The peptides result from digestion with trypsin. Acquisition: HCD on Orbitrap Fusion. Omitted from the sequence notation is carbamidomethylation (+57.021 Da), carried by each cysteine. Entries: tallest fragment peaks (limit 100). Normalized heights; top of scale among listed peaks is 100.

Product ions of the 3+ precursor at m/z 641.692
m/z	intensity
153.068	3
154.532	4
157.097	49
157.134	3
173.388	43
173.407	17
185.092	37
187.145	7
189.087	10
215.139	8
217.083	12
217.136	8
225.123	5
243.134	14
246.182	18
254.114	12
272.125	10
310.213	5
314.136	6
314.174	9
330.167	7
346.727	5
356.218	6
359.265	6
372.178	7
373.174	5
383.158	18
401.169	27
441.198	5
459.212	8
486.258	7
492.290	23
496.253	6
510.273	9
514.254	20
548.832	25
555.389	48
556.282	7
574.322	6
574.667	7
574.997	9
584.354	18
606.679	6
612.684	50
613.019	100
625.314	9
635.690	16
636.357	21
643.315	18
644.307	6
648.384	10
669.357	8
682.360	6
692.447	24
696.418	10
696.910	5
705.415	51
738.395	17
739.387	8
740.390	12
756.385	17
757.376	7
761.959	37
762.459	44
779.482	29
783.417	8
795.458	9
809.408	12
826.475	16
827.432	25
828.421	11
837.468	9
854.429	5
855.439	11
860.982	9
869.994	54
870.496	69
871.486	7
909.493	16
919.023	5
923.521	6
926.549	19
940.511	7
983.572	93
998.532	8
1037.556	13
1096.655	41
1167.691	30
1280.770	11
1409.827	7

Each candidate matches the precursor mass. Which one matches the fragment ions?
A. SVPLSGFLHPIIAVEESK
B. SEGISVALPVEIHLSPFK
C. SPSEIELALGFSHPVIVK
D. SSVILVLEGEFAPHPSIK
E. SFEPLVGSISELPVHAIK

Answer: C

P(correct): 99%
Peak identities: 157.10 [a2]; 185.09 [b2]; 189.09 [SE-CO internal]; 215.14 [EI-CO internal]; 217.08 [SE internal]; 225.12 [EI-H2O internal]; 243.13 [EI internal]; 246.18 [y2]; 254.11 [b3-H2O]; 272.13 [b3]; 310.21 [PVI internal]; 314.14 [PSE internal]; 314.17 [ELA internal]; 330.17 [SEI internal]; 346.73 [y6(2+)]; 356.22 [IEL internal]; 359.27 [y3]; 372.18 [EIE internal]; 373.17 [a4]; 383.16 [b4-H2O]; 401.17 [b4]; 459.21 [SEIE internal]; 486.26 [a5]; 492.29 [y9(2+)]; 514.25 [b5]; 548.83 [y10(2+)]; 555.39 [y5]; 584.35 [y11(2+)]; 612.68 [y17(3+)]; 613.02 [y17(3+) isotope]; 635.69 [parent-H2O(3+)]; 692.45 [y6]; 696.42 [y13-H2O(2+)]; 696.91 [y13-NH3(2+)]; 705.42 [y13(2+)]; 756.39 [b7]; 761.96 [y14(2+)]; 762.46 [y7-NH3]; 779.48 [y7]; 809.41 [b8-H2O]; 826.48 [y15(2+)]; 860.98 [y16-H2O(2+)]; 869.99 [y16(2+)]; 870.50 [y16(2+) isotope]; 926.55 [y8]; 940.51 [b9]; 983.57 [y9]; 1096.66 [y10]; 1167.69 [y11]; 1280.77 [y12]; 1409.83 [y13]